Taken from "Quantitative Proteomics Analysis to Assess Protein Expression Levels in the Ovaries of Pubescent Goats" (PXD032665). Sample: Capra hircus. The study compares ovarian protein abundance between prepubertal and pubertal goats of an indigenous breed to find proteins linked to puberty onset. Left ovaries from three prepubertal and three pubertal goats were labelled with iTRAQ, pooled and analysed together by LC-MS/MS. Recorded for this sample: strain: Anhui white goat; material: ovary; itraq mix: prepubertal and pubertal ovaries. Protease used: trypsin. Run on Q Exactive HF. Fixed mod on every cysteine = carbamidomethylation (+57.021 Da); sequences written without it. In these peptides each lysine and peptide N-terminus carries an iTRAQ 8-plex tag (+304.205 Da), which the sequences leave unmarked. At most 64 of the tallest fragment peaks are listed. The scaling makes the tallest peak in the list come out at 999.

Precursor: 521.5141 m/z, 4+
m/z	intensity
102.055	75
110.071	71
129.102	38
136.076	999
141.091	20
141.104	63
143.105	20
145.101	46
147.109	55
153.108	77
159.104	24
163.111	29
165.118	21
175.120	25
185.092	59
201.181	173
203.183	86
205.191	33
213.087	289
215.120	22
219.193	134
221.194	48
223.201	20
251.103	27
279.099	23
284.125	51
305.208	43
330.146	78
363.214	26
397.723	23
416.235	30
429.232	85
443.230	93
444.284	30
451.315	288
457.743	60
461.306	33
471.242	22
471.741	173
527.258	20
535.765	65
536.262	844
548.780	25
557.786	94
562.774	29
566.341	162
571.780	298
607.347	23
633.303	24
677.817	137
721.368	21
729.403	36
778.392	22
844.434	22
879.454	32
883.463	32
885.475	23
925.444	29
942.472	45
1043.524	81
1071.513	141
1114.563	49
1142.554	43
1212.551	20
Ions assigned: [(136.076, "immonium Y"), (536.262, "b6++"), (571.780, "b7++"), (213.087, "internal-PD"), (451.315, "y1+"), (471.741, "b5++"), (566.341, "y2+"), (1071.513, "b6+"), (677.817, "b9++"), (443.230, "b4++"), (1043.524, "a6+"), (102.055, "immonium E"), (185.092, "internal-PD-CO"), (284.125, "internal-APD"), (1114.563, "a7+"), (942.472, "b5+"), (1142.554, "b7+"), (729.403, "y3+"), (461.306, "b1+"), (562.774, "b7-H2O++"), (925.444, "b5-NH3+"), (251.103, "internal-DY-CO"), (363.214, "b3++"), (607.347, "b2-NH3+"), (279.099, "internal-DY"), (471.242, "y5++"), (844.434, "y4+"), (527.258, "b6-H2O++")]
Proposed peptide: RYTCGEAPDYDK (99%)
Modified residues: only the fixed ones | Theoretical neutral mass: 2082.0302 Da | Explained intensity: 71% | Cleavages seen: 10 of 11 | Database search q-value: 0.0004 | Measured neutral mass: 2082.027 Da | Order not fixed by the main ion series: Y2-T3